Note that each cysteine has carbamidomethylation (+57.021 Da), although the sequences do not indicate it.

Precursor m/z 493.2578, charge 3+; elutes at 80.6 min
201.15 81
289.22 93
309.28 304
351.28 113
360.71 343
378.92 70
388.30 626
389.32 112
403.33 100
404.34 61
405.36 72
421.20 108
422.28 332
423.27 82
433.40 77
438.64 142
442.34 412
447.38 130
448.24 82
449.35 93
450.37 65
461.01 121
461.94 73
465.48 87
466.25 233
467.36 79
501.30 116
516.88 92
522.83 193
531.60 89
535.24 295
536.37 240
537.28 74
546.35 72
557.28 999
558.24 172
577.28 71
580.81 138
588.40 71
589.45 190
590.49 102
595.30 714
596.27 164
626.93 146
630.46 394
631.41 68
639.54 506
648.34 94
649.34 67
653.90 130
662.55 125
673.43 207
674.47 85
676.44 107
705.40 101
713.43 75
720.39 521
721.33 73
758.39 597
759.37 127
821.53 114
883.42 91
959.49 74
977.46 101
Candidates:
  K[+8.0142]SEIEYYAM[+15.9949]LAK[+8.0142] (confidence 99%)
Calculated mass: 1476.7505 Da | Precursor mass error: +0.7 ppm | Matched intensity: 42% | Backbone bonds with an ion: 5 of 11 | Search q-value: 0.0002 | Precursor neutral mass: 1476.752 Da
Explained peaks:
557.28 → y5
720.39 → y6
360.71 → y6^2+
883.42 → y7
442.34 → y7^2+
466.25 → b4
595.30 → b5
758.39 → b6
626.93 → b10^2+
577.28 → b5-H2O
662.55 → b11^2+ or y11-H2O^2+
467.36 → b4 13C
558.24 → y5 13C
596.27 → b5 13C
721.33 → y6 13C
759.37 → b6 13C

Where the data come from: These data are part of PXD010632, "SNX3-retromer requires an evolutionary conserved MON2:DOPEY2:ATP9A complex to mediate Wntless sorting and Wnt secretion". Organism(s): Homo sapiens. The sample: strain: RPE-1; material: cell lysate; extract: GFP nanotrap immunoprecipitation; silac channels: GFP (light), GFP-SNX3 (medium), GFP-SNX12 (heavy). The proteins had been digested by trypsin. Setup: LTQ Orbitrap Velos, CID. Fragments were measured at unit resolution, so match them within 0.5 m/z.